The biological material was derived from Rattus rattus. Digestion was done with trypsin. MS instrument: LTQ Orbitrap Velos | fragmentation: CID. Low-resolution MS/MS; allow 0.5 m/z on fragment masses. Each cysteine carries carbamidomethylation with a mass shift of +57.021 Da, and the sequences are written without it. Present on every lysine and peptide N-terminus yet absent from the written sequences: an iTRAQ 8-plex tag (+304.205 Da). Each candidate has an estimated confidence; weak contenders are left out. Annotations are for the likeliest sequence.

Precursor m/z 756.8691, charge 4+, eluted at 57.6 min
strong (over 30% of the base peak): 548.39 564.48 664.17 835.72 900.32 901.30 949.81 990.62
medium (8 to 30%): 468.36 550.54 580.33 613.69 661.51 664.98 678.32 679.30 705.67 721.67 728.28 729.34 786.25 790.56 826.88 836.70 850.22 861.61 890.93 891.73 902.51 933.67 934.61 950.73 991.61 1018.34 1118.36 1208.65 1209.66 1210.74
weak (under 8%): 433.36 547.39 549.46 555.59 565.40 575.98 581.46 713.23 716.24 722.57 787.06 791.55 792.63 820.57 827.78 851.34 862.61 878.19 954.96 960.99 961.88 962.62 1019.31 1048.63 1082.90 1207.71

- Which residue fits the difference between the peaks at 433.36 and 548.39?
  With a residue mass of 115.03, aspartate (D) matches the gap of 115.03.

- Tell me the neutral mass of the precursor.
  Take the m/z, subtract 1.00728, multiply what remains by 4, and you get 3023.447 Da.

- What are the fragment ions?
  - 664.17: y11²⁺
- 721.67: y12²⁺ +D
- 786.25: y13²⁺ +E
- 835.72: y14²⁺ +V
- 900.32: y15²⁺ +E
- 949.81: y16²⁺ +V
- 1018.34: y17²⁺ +H
- 679.30: y17³⁺
- 1082.90: y18²⁺ +E
- 1118.36: y19²⁺ +A
- 433.36: b1 +Q
- 548.39: b2 +D
- 661.51: b3 +L
- 790.56: b4 +E
- 861.61: b5 +A
- 990.62: b6 +E
- 564.48: b7²⁺ +H
- 728.28: b10²⁺ +VEV
- 850.22: b12²⁺ +ED
- 1207.71: y10-H2O
- 962.62: a6
- 613.69: y10²⁺ or b8²⁺
- 1208.65: y10-NH3 or b8-H2O
- 549.46: b2 M+1
- 791.55: b4 M+1
- 862.61: b5 M+1
- 991.61: b6 M+1

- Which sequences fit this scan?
  QDLEAEHVEVEDTTLNRCATSFR (0.99)

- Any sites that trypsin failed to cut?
  1, C-terminal to R17.